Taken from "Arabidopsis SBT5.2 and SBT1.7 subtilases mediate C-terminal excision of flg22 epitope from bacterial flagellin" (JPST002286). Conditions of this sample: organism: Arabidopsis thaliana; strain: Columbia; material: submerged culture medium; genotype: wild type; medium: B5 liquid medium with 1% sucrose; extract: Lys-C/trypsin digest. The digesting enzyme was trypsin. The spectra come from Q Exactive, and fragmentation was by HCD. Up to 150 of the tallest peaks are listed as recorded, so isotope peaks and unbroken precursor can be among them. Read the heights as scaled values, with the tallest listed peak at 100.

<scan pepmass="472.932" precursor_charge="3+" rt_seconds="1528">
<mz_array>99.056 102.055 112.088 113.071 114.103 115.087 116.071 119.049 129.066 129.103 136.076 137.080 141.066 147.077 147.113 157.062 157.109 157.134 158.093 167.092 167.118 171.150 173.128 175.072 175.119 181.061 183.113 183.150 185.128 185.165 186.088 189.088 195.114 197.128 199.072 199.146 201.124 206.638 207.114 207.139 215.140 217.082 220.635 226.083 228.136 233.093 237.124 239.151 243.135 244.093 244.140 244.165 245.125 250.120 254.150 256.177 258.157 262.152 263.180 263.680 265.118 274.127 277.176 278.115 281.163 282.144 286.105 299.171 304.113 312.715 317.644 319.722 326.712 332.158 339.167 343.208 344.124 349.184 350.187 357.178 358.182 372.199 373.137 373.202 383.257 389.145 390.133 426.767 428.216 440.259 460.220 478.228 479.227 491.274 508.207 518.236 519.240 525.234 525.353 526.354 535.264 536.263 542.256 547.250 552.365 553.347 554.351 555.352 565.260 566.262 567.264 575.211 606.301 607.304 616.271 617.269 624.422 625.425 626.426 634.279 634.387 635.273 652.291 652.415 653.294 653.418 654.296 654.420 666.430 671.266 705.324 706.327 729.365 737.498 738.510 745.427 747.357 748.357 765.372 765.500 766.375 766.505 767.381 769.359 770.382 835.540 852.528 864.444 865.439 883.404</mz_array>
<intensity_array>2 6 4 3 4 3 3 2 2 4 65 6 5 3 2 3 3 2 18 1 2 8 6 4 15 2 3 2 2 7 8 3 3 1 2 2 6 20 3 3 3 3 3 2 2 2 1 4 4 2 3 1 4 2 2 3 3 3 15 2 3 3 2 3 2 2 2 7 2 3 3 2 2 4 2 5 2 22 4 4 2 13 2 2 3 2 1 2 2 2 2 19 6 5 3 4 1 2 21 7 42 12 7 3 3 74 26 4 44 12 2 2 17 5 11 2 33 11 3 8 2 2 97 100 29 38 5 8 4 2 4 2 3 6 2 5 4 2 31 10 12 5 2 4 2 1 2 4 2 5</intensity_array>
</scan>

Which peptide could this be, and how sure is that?
  VRSPIVISSESSR [very high, 99%]

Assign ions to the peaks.
175.119 [y1] | 262.152 [y2] | 349.184 [y3] | 478.228 [y4] | 565.260 [y5] | 652.291 [y6] | 765.372 [y7] | 864.444 [y8] | 256.177 [b2] | 343.208 [b3] | 440.259 [b4] | 220.635 [b4++] | 553.347 [b5] | 277.176 [b5++] | 652.415 [b6] | 326.712 [b6++] | 765.500 [b7] | 383.257 [b7++] | 852.528 [b8] | 426.767 [b8++] | 157.109 [y1-H2O] | 158.093 [y1-NH3] | 244.140 [y2-H2O] | 245.125 [y2-NH3] | 332.158 [y3-NH3] | 460.220 [y4-H2O] | 547.250 [y5-H2O] | 274.127 [y5-H2O++] | 634.279 [y6-H2O] | 317.644 [y6-H2O++] | 239.151 [b2-NH3] | 525.353 [a5] | 624.422 [a6] | 147.077 [internal SS-CO] | 157.062 [internal SS-H2O] | 173.128 [internal IS-CO] | 175.072 [internal SS] | 183.113 [internal IS-H2O] | 189.088 [internal SE-CO] | 199.072 [internal SE-H2O] | 201.124 [internal IS] | 217.082 [internal SE] | 286.105 [internal SSE-H2O] | 304.113 [internal SSE] | 102.055 [Imm-E] | 112.088 [Imm-R-NH3] | 350.187 [y3 iso1] | 526.354 [a5 iso1] | 554.351 [b5 iso1] | 555.352 [b5 iso2] | 566.262 [y5 iso1] | 567.264 [y5 iso2] | 625.425 [a6 iso1] | 626.426 [a6 iso2] | 653.294 [y6 iso1] | 653.418 [b6 iso1] | 654.296 [y6 iso2] | 654.420 [b6 iso2] | 766.375 [y7 iso1] | 766.505 [b7 iso1] | 767.381 [y7 iso2]

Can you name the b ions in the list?
b2, b3, b4, b5, b6, b7 and b8.